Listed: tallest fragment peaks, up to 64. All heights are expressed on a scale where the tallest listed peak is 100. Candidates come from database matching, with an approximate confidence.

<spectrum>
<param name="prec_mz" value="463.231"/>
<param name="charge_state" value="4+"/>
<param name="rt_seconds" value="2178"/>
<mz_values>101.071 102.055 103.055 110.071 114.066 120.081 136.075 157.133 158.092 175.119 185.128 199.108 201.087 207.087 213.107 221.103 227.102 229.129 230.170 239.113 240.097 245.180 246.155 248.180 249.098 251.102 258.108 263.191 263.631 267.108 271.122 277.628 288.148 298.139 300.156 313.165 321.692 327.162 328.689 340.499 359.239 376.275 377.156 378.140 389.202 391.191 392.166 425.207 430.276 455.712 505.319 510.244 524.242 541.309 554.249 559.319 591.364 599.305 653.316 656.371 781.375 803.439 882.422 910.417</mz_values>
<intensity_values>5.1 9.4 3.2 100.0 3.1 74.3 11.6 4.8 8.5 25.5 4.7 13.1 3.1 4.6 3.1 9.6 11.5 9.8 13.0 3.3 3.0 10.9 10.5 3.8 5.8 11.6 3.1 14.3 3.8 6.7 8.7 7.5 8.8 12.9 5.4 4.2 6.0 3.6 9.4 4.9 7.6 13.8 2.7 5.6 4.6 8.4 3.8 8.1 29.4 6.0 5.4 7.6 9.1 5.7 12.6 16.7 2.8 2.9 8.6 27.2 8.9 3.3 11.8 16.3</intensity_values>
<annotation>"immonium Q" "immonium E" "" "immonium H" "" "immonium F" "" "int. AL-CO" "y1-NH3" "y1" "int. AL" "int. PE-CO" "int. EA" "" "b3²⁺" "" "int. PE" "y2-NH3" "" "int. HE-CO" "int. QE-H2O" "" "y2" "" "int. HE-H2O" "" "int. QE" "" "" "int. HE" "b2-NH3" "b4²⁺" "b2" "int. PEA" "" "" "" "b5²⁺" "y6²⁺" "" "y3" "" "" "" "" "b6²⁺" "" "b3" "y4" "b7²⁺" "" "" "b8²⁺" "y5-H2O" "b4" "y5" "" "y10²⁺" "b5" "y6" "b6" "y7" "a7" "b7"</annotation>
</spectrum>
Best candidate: MRHEVQEHFPEALAR
Est. probability: 99%
Mods: none
Monoisotopic mass: 1848.9053 Da
Explained intensity: 77%
Bonds covered: 13 of 14
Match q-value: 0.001
Measured neutral mass: 1848.895 Da
Order not shown by the fragments: M1-R2

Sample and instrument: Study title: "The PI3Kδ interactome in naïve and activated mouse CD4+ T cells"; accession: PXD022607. In terms of species, the sample is from Mus musculus. Sample details: material: CD4+ T cell blasts; extract: streptavidin affinity purification; mixed: p110δ-AviTag vs control pull-down, unstimulated vs TCR-stimulated. Protease used: trypsin. The spectra come from Q Exactive Plus, and fragmentation was by HCD.